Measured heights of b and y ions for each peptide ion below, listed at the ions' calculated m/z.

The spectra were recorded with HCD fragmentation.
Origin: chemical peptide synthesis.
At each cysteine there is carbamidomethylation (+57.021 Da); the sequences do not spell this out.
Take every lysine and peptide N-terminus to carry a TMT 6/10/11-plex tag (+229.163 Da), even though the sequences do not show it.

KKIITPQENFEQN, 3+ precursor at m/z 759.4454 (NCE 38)
mz: 133.061, int: 30.0 [y1] | mz: 261.119, int: 15.0 [y2] | mz: 294.218, int: 2.0 [b1^2] | mz: 390.162, int: 1.0 [y3] | mz: 472.847, int: 17.0 [b2^2]
mz: 529.389, int: 47.0 [b3^2] | mz: 585.931, int: 70.0 [b4^2] | mz: 587.428, int: 10.0 [b1] | mz: 636.455, int: 100.0 [b5^2] | mz: 684.981, int: 3.0 [b6^2]
mz: 749.010, int: 48.0 [b7^2] | mz: 813.531, int: 41.0 [b8^2] | mz: 870.553, int: 68.0 [b9^2] | mz: 944.087, int: 7.0 [b10^2] | mz: 1008.608, int: 8.0 [b11^2]
mz: 1057.770, int: 5.0 [b3] | mz: 1170.854, int: 7.0 [b4] | mz: 1271.902, int: 7.0 [b5]

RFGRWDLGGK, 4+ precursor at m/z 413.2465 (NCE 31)
mz: 193.639, int: 3.0 [b1^2] | mz: 217.152, int: 6.0 [y2^2] | mz: 249.492, int: 2.0 [b4^3] | mz: 349.861, int: 100.0 [b6^3] | mz: 373.735, int: 3.0 [b4^2]
mz: 376.276, int: 12.0 [y1] | mz: 387.556, int: 2.0 [b7^3] | mz: 406.563, int: 3.0 [b8^3] | mz: 433.297, int: 16.0 [y2] | mz: 466.774, int: 1.0 [b5^2]
mz: 490.319, int: 29.0 [y3] | mz: 524.288, int: 6.0 [b6^2] | mz: 559.319, int: 1.0 [y8^2] | mz: 603.403, int: 24.0 [y4] | mz: 632.854, int: 3.0 [y9^2]
mz: 637.851, int: 1.0 [b9^2]

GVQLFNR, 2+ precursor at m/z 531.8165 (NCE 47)
mz: 175.119, int: 55.0 [y1] | mz: 287.192, int: 31.0 [b1] | mz: 289.162, int: 8.0 [y2] | mz: 386.260, int: 57.0 [b2] | mz: 436.230, int: 7.0 [y3]
mz: 514.319, int: 100.0 [b3] | mz: 549.314, int: 5.0 [y4] | mz: 627.403, int: 21.0 [b4] | mz: 677.373, int: 3.0 [y5] | mz: 774.471, int: 2.0 [b5]
mz: 776.441, int: 1.0 [y6]

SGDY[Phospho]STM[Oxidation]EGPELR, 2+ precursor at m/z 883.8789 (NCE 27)
mz: 175.119, int: 44.0 [y1] | mz: 288.203, int: 78.0 [y2] | mz: 317.202, int: 37.0 [b1] | mz: 374.224, int: 10.0 [b2] | mz: 489.251, int: 96.0 [b3]
mz: 514.298, int: 20.0 [y4] | mz: 571.320, int: 100.0 [y5] | mz: 700.362, int: 14.0 [y6] | mz: 732.280, int: 8.0 [b4] | mz: 819.312, int: 4.0 [b5]
mz: 920.360, int: 9.0 [b6] | mz: 1035.478, int: 6.0 [y9] | mz: 1067.395, int: 8.0 [b7] | mz: 1196.438, int: 27.0 [b8] | mz: 1253.459, int: 9.0 [b9]
mz: 1278.507, int: 19.0 [y10] | mz: 1450.556, int: 8.0 [y12] | mz: 1479.555, int: 16.0 [b11] | mz: 1592.639, int: 10.0 [b12]

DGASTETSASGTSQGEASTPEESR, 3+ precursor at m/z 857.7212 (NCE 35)
mz: 175.119, int: 17.0 [y1] | mz: 262.151, int: 36.0 [y2] | mz: 309.148, int: 6.0 [y5^2] | mz: 391.194, int: 13.0 [y3] | mz: 473.256, int: 16.0 [b3]
mz: 560.288, int: 16.0 [b4] | mz: 617.289, int: 100.0 [y5] | mz: 661.335, int: 17.0 [b5] | mz: 718.337, int: 26.0 [y6] | mz: 790.378, int: 41.0 [b6]
mz: 805.369, int: 45.0 [y7] | mz: 876.406, int: 44.0 [y8] | mz: 891.426, int: 28.0 [b7] | mz: 978.458, int: 31.0 [b8] | mz: 1005.448, int: 14.0 [y9]
mz: 1049.495, int: 32.0 [b9] | mz: 1062.470, int: 62.0 [y10] | mz: 1136.527, int: 17.0 [b10] | mz: 1190.528, int: 12.0 [y11] | mz: 1193.548, int: 11.0 [b11]
mz: 1277.560, int: 18.0 [y12] | mz: 1294.596, int: 14.0 [b12]

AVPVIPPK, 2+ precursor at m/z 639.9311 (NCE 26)
mz: 301.207, int: 20.0 [b1] | mz: 376.276, int: 10.0 [y1] | mz: 400.276, int: 100.0 [b2] | mz: 440.297, int: 3.0 [y6^2] | mz: 473.328, int: 4.0 [y2]
mz: 489.831, int: 2.0 [y7^2] | mz: 497.328, int: 1.0 [b3] | mz: 570.381, int: 90.0 [y3] | mz: 596.397, int: 12.0 [b4] | mz: 683.465, int: 9.0 [y4]
mz: 709.481, int: 48.0 [b5] | mz: 782.534, int: 2.0 [y5] | mz: 879.586, int: 75.0 [y6] | mz: 978.655, int: 6.0 [y7]